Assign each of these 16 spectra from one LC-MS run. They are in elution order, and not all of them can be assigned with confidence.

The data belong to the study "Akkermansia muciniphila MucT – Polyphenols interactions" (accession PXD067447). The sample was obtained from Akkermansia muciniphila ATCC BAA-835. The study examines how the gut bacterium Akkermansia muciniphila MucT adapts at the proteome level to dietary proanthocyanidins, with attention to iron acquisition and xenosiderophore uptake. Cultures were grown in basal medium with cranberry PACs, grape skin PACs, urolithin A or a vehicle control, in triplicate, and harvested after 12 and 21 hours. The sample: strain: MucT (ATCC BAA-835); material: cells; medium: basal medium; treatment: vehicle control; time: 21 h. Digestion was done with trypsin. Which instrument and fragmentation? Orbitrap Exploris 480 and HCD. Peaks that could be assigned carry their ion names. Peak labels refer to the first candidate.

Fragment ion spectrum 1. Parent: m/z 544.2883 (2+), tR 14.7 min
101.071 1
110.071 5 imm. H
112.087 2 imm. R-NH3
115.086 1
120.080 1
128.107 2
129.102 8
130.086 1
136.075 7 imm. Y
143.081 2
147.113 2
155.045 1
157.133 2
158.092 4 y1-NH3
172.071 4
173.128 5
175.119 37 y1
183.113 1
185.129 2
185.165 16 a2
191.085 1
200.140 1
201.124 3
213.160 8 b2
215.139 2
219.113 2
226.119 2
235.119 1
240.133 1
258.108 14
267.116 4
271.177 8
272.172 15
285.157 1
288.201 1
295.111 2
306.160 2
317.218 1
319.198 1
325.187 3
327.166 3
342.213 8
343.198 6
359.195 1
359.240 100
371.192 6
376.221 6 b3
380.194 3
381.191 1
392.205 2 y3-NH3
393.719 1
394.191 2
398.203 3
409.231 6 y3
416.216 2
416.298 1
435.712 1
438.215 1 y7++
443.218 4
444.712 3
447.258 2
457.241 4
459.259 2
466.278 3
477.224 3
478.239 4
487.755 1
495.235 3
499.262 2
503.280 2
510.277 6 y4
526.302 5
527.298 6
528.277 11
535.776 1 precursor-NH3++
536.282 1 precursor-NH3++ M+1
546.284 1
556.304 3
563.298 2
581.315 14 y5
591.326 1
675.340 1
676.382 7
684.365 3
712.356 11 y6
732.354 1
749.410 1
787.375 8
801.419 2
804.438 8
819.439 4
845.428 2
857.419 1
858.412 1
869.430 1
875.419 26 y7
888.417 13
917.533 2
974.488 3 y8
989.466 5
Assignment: IVYMATPHR (prob. 99%)
Monoisotopic mass: 1086.5644 Da; Mass error: -2.2 ppm

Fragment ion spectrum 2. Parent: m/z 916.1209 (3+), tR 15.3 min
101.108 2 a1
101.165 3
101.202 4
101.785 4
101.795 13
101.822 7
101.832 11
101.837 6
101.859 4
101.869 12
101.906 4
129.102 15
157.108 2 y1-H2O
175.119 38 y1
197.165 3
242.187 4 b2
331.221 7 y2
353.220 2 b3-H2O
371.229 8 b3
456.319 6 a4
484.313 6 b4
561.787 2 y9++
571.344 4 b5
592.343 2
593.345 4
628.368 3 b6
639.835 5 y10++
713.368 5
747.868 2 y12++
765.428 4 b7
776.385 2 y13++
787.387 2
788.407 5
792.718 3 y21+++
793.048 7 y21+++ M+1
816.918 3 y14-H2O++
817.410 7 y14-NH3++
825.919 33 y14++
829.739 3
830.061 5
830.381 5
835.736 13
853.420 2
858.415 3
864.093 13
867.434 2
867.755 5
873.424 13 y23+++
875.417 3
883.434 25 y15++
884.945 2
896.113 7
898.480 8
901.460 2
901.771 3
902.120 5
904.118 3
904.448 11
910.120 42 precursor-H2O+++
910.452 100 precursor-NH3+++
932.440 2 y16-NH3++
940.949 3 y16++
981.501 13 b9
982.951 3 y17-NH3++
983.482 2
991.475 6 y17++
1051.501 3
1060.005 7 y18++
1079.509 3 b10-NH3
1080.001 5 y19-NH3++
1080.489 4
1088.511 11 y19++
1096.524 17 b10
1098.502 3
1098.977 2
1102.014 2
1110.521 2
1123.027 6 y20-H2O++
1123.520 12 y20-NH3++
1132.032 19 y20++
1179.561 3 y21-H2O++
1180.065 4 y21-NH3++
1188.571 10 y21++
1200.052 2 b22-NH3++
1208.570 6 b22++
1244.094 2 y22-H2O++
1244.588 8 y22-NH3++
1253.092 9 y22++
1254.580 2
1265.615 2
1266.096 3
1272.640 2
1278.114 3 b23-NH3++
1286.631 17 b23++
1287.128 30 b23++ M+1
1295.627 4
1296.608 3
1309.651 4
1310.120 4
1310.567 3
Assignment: KLEISGHTDDVGSERYNQGLSERR (prob. 99%)
Monoisotopic mass: 2745.3430 Da; Mass error: -0.8 ppm

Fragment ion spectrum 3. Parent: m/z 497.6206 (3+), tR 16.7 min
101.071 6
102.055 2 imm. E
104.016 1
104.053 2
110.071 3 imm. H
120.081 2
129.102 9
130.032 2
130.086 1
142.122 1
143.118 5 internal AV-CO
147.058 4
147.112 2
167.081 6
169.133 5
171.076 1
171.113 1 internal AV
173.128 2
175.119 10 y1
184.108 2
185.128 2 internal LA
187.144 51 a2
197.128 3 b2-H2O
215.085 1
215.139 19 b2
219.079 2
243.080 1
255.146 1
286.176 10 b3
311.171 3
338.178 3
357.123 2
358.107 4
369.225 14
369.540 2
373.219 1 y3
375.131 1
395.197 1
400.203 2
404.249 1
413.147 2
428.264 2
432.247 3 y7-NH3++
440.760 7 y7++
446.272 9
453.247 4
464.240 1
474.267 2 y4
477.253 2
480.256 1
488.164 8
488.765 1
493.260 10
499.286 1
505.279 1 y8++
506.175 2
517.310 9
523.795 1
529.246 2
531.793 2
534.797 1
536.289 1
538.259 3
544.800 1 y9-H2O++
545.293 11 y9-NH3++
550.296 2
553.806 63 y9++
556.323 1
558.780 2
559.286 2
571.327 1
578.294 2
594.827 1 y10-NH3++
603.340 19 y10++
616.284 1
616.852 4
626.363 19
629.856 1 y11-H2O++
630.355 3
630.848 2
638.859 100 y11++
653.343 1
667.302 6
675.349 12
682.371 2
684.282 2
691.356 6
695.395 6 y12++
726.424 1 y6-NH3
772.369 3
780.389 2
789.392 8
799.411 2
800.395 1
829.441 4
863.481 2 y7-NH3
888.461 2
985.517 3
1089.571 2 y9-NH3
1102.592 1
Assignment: TLAVPEHLRTPTR (prob. 99%)
Monoisotopic mass: 1489.8365 Da; Mass error: +2.3 ppm

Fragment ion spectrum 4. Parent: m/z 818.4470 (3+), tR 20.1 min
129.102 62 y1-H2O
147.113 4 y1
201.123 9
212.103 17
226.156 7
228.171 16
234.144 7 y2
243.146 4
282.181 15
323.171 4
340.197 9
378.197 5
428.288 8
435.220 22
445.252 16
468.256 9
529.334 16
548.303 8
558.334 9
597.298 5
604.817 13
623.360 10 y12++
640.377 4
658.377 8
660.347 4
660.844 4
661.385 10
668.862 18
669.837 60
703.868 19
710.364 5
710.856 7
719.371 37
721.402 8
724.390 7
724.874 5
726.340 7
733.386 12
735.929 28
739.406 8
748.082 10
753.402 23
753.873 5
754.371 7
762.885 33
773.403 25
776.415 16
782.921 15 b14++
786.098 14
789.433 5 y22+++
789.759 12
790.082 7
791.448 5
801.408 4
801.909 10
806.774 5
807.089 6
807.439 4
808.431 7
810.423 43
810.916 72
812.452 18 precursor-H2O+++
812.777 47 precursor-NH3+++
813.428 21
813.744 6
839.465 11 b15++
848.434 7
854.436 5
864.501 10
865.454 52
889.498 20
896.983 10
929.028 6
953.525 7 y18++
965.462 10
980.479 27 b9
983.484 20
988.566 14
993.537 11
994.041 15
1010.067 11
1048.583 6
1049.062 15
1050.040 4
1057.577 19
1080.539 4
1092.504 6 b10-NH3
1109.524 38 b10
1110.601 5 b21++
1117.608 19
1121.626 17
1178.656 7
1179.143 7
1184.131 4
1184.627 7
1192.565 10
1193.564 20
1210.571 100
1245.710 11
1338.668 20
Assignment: SKGQFYTPAEVSRLIAAVIGMSK (prob. 90%)
Monoisotopic mass: 2452.3148 Da; Mass error: +1.8 ppm
Looks chimeric with: ISVKTEDGSYLGRVN (2+), giving b2 at 201.123, b4 at 428.288, y4 at 445.252, b5 at 529.334, y5 at 558.334, b6 at 658.377, y6 at 721.402, b7 at 773.403, y7 at 808.431, y8 at 865.454, y11 at 1210.571, y12 at 1338.668

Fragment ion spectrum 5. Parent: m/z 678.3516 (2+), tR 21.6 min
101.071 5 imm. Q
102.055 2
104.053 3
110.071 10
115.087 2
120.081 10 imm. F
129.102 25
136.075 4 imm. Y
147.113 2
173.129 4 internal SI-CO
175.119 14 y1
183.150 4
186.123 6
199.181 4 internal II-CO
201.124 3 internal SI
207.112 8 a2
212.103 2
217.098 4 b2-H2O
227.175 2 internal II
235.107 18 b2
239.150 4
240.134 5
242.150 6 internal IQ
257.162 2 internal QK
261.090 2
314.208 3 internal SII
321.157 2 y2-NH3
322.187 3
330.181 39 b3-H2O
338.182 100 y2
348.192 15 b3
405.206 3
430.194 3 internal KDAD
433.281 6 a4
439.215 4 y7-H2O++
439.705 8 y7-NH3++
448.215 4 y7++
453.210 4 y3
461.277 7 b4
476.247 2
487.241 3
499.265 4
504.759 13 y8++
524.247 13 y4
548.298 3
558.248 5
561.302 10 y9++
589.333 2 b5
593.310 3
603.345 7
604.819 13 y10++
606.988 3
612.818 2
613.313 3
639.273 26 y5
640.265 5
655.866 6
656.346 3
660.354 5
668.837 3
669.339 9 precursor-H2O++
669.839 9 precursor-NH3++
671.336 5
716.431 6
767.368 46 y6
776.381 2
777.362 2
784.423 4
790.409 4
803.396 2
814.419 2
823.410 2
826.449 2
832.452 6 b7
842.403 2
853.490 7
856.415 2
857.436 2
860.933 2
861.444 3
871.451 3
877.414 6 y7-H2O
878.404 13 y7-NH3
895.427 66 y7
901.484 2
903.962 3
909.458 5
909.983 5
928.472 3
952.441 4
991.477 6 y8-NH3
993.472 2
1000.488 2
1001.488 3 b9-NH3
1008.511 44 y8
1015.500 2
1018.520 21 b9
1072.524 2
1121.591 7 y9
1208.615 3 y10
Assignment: FSIIQKDADYR (prob. 99%)
Monoisotopic mass: 1354.6881 Da; Mass error: +0.4 ppm

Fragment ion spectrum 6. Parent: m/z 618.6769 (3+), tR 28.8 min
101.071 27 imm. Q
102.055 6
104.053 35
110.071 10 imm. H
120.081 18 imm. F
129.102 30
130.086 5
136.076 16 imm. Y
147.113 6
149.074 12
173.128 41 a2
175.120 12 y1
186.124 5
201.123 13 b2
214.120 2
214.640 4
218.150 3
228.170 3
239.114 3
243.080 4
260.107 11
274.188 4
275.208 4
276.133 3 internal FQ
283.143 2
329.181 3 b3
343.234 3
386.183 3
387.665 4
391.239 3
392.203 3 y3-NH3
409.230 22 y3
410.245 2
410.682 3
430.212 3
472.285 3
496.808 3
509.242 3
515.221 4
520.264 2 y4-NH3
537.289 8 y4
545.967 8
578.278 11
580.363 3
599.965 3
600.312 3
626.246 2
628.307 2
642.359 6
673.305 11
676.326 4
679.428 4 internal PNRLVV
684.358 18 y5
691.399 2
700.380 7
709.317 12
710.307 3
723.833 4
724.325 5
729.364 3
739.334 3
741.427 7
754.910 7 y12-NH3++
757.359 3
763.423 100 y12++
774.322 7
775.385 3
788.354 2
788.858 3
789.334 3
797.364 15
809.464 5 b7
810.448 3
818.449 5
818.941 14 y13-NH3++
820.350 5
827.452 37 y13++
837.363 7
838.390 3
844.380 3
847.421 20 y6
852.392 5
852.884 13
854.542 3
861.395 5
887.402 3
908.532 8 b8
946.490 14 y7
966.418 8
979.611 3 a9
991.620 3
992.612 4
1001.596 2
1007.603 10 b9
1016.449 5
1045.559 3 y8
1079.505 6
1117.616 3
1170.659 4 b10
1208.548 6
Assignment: SLQPNRLVVYFQPHR (prob. 99%)
Monoisotopic mass: 1853.0060 Da; Mass error: +1.5 ppm

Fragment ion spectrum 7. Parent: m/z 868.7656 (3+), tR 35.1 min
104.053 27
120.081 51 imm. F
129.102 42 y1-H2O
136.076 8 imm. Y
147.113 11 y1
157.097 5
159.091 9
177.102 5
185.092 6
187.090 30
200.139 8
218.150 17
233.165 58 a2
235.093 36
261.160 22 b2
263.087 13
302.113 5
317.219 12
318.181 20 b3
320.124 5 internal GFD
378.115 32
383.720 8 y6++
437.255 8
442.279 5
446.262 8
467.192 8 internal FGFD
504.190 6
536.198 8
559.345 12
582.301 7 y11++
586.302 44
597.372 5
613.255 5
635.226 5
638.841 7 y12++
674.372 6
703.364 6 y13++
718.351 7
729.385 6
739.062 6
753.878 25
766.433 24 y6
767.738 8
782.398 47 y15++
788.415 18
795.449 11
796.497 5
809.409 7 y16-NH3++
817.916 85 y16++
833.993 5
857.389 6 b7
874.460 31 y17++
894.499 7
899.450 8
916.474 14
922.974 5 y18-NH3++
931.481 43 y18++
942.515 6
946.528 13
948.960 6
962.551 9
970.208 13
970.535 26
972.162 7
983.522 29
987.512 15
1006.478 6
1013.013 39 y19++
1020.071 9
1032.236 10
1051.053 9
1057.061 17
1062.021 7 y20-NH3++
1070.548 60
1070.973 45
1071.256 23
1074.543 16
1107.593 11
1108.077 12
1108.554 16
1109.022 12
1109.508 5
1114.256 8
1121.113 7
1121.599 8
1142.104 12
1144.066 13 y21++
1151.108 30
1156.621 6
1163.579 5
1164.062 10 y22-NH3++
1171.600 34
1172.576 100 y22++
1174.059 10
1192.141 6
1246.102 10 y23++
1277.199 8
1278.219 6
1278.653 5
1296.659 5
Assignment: LFGFDYNIAGTEIGGPADYRGSRK (prob. 99%)
Monoisotopic mass: 2603.2769 Da; Mass error: -0.7 ppm
Looks chimeric with: MMDWAGVKGLAAKFPVRGANLSPSAQNDLEVAK (4+), giving y2 at 218.150, b2 at 263.087, y3 at 317.219, b3 at 378.115, y4 at 446.262, y5 at 559.345, y6 at 674.372, y7 at 788.415, y8 at 916.474, y9 at 987.512, y10 at 1074.543, y11 at 1171.600

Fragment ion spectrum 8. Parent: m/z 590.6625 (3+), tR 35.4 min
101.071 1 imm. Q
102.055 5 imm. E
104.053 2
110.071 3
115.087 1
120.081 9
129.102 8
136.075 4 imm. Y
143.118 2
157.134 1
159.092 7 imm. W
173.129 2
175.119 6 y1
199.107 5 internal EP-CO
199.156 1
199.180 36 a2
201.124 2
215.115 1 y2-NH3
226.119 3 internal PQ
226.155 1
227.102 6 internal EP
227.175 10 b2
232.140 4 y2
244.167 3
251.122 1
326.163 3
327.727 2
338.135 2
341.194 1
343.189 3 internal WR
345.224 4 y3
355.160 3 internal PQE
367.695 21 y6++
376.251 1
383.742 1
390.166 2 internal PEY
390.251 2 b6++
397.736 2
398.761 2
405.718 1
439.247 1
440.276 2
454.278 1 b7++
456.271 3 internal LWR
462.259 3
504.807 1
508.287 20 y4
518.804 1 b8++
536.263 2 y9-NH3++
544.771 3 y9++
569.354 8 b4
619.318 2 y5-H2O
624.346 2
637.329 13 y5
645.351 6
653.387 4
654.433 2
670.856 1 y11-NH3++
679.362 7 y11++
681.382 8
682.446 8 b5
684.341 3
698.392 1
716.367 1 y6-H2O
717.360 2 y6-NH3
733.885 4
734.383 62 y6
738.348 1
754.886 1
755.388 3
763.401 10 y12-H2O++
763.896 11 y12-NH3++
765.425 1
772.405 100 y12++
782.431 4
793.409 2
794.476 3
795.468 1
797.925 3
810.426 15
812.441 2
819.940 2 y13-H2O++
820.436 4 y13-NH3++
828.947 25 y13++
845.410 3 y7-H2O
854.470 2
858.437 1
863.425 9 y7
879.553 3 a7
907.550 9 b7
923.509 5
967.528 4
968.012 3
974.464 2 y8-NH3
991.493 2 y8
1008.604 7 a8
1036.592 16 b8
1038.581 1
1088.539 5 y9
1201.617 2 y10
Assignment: LLWRLPQEPEYLGR (prob. 99%)
Monoisotopic mass: 1768.9624 Da; Mass error: +1.8 ppm

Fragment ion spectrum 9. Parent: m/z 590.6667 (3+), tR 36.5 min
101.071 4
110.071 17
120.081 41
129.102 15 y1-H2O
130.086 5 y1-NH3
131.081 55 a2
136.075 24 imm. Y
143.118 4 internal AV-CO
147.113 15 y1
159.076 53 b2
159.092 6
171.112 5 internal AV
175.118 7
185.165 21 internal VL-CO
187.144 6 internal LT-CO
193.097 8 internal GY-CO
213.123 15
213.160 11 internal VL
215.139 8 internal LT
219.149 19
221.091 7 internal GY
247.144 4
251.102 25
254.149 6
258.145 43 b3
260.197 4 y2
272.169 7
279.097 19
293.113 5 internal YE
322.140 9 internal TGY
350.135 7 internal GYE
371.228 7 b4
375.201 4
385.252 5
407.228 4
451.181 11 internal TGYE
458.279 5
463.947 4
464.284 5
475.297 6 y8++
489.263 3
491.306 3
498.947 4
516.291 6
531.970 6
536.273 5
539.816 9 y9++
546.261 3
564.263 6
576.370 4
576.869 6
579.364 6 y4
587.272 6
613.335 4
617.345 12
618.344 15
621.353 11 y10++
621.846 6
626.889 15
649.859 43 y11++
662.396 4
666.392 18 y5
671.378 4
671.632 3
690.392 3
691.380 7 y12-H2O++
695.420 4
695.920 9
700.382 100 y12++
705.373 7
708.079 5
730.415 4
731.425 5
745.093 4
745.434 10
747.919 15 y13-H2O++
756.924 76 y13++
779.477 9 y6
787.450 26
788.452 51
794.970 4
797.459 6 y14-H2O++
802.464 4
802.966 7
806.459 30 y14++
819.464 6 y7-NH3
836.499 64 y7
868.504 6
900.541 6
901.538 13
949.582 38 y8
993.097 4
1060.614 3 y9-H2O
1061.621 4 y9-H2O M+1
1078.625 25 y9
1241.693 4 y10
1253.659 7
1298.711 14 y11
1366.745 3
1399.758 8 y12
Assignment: SAVLTGYELGLSRYLK (prob. 99%)
Monoisotopic mass: 1768.9723 Da; Mass error: +3.3 ppm

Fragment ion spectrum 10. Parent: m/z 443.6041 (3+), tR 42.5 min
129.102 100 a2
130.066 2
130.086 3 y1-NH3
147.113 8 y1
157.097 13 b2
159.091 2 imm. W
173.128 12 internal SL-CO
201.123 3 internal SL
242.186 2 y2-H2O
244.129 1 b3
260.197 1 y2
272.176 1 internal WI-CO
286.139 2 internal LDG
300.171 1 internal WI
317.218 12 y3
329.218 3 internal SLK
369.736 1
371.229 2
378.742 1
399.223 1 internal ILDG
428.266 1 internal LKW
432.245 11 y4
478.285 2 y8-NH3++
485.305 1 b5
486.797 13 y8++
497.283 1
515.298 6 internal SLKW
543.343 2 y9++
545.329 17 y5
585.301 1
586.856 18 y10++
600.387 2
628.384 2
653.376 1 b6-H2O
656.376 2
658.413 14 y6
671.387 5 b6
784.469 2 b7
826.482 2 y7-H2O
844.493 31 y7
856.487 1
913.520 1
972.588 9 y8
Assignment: GVSLKWILDGLK (prob. 99%)
Monoisotopic mass: 1327.7864 Da; Mass error: +3.1 ppm

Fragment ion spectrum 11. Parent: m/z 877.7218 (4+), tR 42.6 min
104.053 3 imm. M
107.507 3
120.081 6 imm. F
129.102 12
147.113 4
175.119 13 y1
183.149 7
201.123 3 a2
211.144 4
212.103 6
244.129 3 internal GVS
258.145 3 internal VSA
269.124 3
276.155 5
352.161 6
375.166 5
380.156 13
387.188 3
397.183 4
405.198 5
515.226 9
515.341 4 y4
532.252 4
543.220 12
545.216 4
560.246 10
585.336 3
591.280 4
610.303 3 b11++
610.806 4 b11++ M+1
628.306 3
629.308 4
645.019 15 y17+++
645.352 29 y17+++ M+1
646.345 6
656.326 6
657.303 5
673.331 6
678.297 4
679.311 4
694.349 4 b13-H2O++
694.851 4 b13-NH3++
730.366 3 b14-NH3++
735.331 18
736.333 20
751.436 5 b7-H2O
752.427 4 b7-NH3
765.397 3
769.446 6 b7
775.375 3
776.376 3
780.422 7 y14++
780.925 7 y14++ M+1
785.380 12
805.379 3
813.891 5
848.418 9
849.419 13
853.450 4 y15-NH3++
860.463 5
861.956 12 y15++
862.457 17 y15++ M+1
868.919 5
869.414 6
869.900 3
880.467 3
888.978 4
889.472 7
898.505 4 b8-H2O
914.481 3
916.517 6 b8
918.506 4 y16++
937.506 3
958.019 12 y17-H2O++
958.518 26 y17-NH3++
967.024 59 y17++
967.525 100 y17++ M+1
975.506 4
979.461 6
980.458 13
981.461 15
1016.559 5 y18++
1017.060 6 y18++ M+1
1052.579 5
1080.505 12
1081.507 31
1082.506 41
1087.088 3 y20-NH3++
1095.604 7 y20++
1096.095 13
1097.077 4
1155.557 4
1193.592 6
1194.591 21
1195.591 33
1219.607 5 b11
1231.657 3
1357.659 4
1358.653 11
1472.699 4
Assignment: EVDKLALFMDGVSAVPIYGGSSFRPQLDALRR (prob. 90%)
Monoisotopic mass: 3506.8344 Da; Mass error: +6.7 ppm
Looks chimeric with: AGGPNYLTMLGSWEEK (2+), giving y1 at 147.113, y2 at 276.155, b5 at 397.183, y3 at 405.198, b6 at 560.246, y4 at 591.280, b7 at 673.331, y6 at 735.331, y7 at 848.418, y8 at 979.461, y9 at 1080.505, y10 at 1193.592

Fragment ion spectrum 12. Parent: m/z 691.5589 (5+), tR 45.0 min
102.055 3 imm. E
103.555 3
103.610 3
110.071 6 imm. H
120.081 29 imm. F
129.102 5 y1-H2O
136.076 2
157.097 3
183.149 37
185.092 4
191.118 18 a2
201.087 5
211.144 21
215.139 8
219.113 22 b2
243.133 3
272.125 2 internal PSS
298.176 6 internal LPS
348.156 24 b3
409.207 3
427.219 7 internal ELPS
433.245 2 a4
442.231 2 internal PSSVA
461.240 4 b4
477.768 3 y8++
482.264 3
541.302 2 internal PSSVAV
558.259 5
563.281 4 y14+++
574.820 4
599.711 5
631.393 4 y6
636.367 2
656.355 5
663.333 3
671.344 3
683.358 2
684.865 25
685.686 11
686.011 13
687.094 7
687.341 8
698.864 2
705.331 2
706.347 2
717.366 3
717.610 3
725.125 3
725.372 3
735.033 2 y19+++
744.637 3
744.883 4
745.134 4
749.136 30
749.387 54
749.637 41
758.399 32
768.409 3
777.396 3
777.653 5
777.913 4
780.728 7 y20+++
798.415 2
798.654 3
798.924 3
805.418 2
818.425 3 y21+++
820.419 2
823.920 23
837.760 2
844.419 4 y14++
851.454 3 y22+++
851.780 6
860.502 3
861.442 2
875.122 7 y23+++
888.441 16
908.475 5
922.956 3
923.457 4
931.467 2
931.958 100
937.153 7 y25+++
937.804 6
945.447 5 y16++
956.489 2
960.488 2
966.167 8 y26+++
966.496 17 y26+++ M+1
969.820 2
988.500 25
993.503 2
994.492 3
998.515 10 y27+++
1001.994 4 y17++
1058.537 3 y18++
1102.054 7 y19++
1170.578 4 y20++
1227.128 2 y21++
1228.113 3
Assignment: FAELPSSVAVLHSLLSDGERFDEWHAIRSGK (prob. 99%)
Monoisotopic mass: 3452.7477 Da; Mass error: +3.0 ppm

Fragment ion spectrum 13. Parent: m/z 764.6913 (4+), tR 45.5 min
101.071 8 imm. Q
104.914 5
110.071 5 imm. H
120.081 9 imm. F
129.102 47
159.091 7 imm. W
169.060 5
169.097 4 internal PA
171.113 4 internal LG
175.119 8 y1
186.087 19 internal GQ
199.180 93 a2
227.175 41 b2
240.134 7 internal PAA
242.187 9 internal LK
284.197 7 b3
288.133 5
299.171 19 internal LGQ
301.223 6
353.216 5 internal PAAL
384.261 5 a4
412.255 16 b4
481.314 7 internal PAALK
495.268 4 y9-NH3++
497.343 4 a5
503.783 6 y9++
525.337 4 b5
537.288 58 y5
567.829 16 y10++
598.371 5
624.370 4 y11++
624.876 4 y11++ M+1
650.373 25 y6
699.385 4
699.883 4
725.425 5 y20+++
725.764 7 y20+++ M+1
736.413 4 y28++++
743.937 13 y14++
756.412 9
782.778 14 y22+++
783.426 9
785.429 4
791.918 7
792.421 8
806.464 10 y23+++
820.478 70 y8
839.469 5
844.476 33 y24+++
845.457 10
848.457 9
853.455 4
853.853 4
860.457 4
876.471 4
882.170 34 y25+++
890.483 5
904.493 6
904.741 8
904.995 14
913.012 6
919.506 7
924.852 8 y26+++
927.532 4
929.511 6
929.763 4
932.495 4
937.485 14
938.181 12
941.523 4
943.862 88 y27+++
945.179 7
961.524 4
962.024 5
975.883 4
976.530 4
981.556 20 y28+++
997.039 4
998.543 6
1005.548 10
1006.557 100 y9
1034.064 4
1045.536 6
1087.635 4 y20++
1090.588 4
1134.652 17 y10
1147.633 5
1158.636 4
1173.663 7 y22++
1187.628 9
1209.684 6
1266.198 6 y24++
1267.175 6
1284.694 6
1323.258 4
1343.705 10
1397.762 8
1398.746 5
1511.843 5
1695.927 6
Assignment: ILGQLNAGDLFRGLTPAALKWGILPAGHR (prob. 99%)
Monoisotopic mass: 3054.7243 Da; Mass error: +3.8 ppm

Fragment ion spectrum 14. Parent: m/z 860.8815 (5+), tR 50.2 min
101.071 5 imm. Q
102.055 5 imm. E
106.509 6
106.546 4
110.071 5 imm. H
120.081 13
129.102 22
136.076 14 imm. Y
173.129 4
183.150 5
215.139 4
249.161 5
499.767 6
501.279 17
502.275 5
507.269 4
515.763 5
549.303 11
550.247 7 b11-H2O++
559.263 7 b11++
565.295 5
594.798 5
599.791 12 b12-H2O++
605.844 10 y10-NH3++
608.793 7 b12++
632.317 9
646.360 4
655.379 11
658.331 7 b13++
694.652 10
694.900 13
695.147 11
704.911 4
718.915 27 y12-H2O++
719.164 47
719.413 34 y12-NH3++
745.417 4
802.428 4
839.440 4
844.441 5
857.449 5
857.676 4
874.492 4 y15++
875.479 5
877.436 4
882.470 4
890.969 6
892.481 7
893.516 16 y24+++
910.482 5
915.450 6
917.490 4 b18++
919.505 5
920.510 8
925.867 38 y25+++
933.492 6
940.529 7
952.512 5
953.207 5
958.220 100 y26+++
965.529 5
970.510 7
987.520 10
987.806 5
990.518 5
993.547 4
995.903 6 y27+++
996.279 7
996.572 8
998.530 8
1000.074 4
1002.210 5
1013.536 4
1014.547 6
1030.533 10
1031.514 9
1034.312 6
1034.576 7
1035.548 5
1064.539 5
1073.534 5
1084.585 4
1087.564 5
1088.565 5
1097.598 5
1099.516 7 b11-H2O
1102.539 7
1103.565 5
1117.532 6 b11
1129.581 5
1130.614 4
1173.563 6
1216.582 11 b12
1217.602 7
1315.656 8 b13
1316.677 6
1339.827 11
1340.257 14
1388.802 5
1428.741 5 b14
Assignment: ADPASEKPAYSVVIPPPNVTGVLHLGHVLNNTIQDILVRR (prob. 60%)

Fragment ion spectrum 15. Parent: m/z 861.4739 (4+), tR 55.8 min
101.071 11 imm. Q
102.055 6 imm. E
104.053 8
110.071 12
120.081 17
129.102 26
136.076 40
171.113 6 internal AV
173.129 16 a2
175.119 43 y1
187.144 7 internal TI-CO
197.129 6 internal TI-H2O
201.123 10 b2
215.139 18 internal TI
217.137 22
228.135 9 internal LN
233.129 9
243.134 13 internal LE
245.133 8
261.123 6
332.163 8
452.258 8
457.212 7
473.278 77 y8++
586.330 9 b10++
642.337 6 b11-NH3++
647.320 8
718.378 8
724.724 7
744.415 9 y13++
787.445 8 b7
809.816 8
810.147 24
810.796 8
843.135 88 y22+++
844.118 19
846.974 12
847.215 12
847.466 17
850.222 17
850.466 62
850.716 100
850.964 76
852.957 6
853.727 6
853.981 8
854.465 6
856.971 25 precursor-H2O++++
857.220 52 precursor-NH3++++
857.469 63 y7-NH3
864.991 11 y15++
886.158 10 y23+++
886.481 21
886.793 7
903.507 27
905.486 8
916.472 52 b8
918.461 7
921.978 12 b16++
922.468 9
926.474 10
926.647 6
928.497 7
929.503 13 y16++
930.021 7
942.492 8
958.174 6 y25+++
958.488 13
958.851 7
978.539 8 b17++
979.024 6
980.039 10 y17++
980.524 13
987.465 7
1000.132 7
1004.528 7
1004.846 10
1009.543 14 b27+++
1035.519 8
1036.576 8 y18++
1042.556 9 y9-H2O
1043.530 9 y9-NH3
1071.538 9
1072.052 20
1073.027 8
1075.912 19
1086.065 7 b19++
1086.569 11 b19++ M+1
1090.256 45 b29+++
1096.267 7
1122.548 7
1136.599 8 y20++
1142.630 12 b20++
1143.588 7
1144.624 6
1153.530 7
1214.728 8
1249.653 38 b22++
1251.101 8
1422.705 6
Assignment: TVTIRSEEVREALTEQLNTIVDAVRTTLER (prob. 90%)
Monoisotopic mass: 3441.8427 Da; Mass error: +6.9 ppm

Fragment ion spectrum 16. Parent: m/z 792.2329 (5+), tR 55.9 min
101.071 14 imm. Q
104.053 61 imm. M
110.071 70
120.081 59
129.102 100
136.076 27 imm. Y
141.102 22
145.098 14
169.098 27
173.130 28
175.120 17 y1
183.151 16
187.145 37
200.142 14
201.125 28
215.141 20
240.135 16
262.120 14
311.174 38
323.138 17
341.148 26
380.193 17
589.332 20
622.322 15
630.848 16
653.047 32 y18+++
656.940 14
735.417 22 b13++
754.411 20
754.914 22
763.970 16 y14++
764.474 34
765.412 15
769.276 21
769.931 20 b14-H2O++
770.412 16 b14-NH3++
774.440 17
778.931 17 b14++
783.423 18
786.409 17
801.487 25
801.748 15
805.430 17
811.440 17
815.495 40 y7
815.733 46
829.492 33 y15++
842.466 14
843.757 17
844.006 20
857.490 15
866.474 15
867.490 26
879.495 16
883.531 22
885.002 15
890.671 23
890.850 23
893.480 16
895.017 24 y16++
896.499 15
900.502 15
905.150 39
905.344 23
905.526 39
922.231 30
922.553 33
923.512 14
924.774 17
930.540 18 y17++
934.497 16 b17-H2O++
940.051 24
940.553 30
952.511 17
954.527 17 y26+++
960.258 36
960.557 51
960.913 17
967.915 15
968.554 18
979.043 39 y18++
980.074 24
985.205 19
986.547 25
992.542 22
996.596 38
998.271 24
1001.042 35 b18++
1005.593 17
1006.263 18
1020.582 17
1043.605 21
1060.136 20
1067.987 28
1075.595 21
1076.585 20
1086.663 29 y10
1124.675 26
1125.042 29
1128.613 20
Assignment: KTPGSPWKITYPLSLDTDPAMMDVLLGTLQKLTAVR (prob. 90%)
Monoisotopic mass: 3956.1155 Da; Mass error: +3.2 ppm